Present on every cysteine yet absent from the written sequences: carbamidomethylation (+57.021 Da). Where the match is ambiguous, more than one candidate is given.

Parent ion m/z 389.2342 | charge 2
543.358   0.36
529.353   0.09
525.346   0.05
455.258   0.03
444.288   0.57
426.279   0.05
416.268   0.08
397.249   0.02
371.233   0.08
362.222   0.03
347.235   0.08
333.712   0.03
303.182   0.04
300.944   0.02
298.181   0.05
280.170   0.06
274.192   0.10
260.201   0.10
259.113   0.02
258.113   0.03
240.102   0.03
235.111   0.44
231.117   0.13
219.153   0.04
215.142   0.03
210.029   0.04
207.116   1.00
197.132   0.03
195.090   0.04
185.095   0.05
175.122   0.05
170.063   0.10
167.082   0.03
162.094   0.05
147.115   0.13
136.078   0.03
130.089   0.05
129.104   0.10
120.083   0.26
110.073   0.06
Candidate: SFVPSLK
ID confidence: 0.99
Modifications: none; Chemical formula: C37H60N8O10; Explained intensity: 75%; Species: Brochothrix thermosphacta; Measured neutral mass: 776.454 Da; Order not fixed by the main ion series: S1-F2
Assigned peaks: 120.083 immonium F | 129.104 y1-H2O | 130.089 y1-NH3 | 147.115 y1 | 167.082 PS-H2O internal | 185.095 PS internal | 197.132 VP internal | 207.116 a2 | 235.111 b2 | 260.201 y2 | 280.170 PSL-H2O internal | 298.181 PSL internal | 347.235 y3 | 397.249 VPSL internal | 426.279 y4-H2O | 444.288 y4 | 525.346 y5-H2O | 543.358 y5

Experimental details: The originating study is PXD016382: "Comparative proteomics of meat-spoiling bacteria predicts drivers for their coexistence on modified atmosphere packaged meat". Recorded for this sample: material: bacterial cells; medium: meat simulation medium; time: exponential growth phase. Proteins were subjected to digestion with trypsin. The instrument in this experiment was Q Exactive HF-X; ions were fragmented by HCD.